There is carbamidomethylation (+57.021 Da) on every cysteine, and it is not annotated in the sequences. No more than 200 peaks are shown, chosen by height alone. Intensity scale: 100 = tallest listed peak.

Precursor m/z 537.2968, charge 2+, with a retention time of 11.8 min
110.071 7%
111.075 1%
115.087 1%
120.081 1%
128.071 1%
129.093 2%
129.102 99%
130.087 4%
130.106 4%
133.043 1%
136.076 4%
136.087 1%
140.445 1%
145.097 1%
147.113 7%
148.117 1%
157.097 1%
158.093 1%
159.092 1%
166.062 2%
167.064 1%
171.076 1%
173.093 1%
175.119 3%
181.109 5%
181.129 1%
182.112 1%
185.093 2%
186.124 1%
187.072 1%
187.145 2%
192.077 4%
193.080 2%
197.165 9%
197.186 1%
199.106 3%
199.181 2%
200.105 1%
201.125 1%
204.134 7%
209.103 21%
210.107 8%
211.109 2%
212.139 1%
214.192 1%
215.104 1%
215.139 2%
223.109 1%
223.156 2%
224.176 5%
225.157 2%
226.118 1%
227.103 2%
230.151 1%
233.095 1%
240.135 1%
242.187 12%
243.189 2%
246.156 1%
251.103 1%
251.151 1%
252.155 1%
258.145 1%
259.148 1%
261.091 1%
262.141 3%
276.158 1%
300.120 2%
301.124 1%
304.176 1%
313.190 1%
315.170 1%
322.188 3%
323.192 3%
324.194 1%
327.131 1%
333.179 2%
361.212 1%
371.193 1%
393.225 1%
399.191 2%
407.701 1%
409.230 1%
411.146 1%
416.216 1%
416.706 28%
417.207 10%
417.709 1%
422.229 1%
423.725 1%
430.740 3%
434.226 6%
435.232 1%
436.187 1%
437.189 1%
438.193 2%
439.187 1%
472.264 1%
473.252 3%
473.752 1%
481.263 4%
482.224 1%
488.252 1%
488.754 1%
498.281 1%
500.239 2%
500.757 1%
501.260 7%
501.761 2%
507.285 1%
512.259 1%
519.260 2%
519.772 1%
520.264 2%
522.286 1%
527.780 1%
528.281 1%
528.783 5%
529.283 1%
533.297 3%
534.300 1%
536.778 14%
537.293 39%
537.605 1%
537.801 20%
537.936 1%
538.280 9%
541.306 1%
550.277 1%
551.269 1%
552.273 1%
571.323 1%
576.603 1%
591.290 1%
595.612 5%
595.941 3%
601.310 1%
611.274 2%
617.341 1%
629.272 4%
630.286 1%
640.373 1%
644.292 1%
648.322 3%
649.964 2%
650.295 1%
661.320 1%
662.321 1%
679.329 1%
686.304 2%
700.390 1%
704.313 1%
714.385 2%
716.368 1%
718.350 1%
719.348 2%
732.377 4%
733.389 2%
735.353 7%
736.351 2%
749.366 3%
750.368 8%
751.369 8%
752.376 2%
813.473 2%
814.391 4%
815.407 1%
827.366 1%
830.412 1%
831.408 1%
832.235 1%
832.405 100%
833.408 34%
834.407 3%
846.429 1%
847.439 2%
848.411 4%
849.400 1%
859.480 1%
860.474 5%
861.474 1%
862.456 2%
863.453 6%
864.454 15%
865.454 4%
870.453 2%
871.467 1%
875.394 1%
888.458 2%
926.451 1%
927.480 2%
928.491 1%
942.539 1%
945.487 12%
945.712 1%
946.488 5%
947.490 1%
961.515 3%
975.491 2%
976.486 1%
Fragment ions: y1 = 147.113 | y2 = 204.134 | y3 = 333.179 | y4 = 434.226 | y5 = 533.297 | y6 = 648.322 | y7 = 735.353 | y8 = 832.405 | y8 2+ = 416.706 | y9 = 945.487 | y9 2+ = 473.252 | b2 = 242.187 | b6 = 640.373 | b8 = 870.453 | b9 = 927.480 | y1-H2O = 129.102 | y1-NH3 = 130.087 | y2-H2O = 186.124 | y3-H2O = 315.170 | y4-H2O = 416.216 | y5-H2O 2+ = 258.145 | y8-H2O = 814.391 | y8-H2O 2+ = 407.701 | b2-H2O = 224.176 | b2-NH3 = 225.157 | a2 = 214.192 | precursor-NH3 2+ = 528.783 | precursor 2+ = 537.293 | internal-PS-CO = 157.097 | internal-PS = 185.093 | internal-EG = 187.072 | internal-VT = 201.125 | internal-DV = 215.104 | internal-PSD = 300.120 | internal-PSDV = 399.191 | internal-PSDVT = 500.239 | y1-H2O isotope = 130.106 | y1 isotope = 148.117 | b2 isotope = 243.189 | internal-PSD isotope = 301.124 | y8 2+ isotope = 417.207 | y8 2+ 2nd isotope = 417.709 | y4 isotope = 435.232 | y9 2+ isotope = 473.752 | precursor-NH3 2+ isotope = 529.283 | y5 isotope = 534.300 | y7 isotope = 736.351 | y8 isotope = 833.408 | y8 2nd isotope = 834.407 | b9 isotope = 928.491 | y9 isotope = 946.488 | y9 2nd isotope = 947.490
Match: KLPSDVTEGK - 0.99
Calculated monoisotopic mass: 1072.5764 Da
Error: +2.4 ppm
Matched intensity: 57%
Source protein: RNA-binding protein 28 (Rbm28, Q8CGC6)
Taxon: Mus musculus
Precursor neutral mass: 1072.579 Da

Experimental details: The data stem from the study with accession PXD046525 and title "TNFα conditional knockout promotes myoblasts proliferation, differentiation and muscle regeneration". Taxon: Mus musculus. Sample conditions: material: primary myoblasts; genotype: floxed control (Tnf flox); time: 2 days differentiation; extract: nuclear protein fraction. The digestion used trypsin. Acquired on Orbitrap Exploris 480 with HCD.